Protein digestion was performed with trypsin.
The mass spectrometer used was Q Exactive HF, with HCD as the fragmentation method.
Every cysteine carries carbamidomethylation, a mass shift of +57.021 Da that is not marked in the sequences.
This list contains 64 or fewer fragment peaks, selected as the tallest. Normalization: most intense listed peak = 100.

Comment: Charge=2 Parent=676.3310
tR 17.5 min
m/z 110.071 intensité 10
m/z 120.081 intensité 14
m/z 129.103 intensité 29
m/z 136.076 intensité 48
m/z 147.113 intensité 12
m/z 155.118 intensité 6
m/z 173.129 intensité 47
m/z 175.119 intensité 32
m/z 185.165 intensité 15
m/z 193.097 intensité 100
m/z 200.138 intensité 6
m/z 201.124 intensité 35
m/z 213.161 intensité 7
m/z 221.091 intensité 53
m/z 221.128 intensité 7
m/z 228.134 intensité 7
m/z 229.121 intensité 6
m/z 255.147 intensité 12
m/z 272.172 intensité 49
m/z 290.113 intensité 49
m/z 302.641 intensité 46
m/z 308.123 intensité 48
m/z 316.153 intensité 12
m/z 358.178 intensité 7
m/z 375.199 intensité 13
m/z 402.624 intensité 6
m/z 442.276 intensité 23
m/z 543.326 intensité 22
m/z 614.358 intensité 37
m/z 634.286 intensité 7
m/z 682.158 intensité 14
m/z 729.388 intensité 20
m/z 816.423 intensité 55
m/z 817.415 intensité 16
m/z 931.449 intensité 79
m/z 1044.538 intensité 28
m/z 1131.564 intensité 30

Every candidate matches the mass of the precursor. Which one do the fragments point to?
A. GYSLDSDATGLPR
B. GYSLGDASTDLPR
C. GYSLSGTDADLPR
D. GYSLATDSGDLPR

A
b and y ions matched in the spectrum: 12 for A, 7 for B, 7 for C and 7 for D.

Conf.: very strong
Peak labels: imm. Y (136.076), int. SL-CO (173.129), y(1) (175.119), a(2) (193.097), int. SL (201.124), b(2) (221.091), y(2)-NH3 (255.147), y(2) (272.172), b(3)-H2O (290.113), b(3) (308.123), int. SLD (316.153), y(4) (442.276), y(5) (543.326), y(6) (614.358), y(7) (729.388), y(8) (816.423), y(9) (931.449), y(10) (1044.538), y(11) (1131.564)